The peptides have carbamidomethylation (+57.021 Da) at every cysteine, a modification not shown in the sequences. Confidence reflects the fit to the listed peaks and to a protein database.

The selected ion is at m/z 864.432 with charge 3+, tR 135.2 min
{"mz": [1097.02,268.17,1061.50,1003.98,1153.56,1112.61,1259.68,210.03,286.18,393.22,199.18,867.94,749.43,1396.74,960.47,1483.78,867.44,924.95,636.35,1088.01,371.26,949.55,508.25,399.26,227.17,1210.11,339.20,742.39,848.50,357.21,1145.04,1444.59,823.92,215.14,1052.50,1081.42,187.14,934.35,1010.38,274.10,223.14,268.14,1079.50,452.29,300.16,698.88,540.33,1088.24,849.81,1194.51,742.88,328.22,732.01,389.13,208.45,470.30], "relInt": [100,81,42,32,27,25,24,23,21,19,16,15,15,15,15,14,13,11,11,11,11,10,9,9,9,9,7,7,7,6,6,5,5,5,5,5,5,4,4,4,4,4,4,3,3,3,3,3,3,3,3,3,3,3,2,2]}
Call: ATLIADSADSYSHFYTVLKDFAR
Chance of being right: 50%
Lower-ranked matches: ATLLADSADSYSHFYTVLKDFAR [50%]
I/L variants: identical fragment masses.
Measured neutral mass: 2590.274 Da
Explained peaks, taking the likeliest candidate: 187.14 (int. TL-CO) | 199.18 (int. LI-CO) | 215.14 (int. TL) | 227.17 (int. LI) | 268.17 (b3-H2O) | 274.10 (int. ADS) | 286.18 (b3) | 300.16 (int. IAD) | 328.22 (int. TLI) | 357.21 (int. LKD) | 371.26 (a4) | 389.13 (int. DSAD) | 393.22 (y3) | 399.26 (b4) | 452.29 (b5-H2O) | 508.25 (y4) | 636.35 (y5) | 698.88 (y11^2) | 742.39 (y12^2) | 749.43 (y6) | 823.92 (y13^2) | 848.50 (y7) | 867.44 (y14^2) | 867.94 (y14^2 isotope) | 924.95 (y15^2) | 949.55 (y8) | 960.47 (y16^2) | 1003.98 (y17^2) | 1052.50 (y18-H2O^2) | 1061.50 (y18^2) | 1088.01 (y19-H2O^2) | 1097.02 (y19^2) | 1112.61 (y9) | 1145.04 (y20-NH3^2) | 1153.56 (y20^2) | 1210.11 (y21^2) | 1259.68 (y10) | 1396.74 (y11) | 1483.78 (y12)

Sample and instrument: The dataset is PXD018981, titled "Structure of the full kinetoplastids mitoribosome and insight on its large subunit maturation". The study covers Leishmania tarentolae and Trypanosoma cruzi cruzi. Proteolytic enzyme: trypsin. Analysis was carried out on Q Exactive.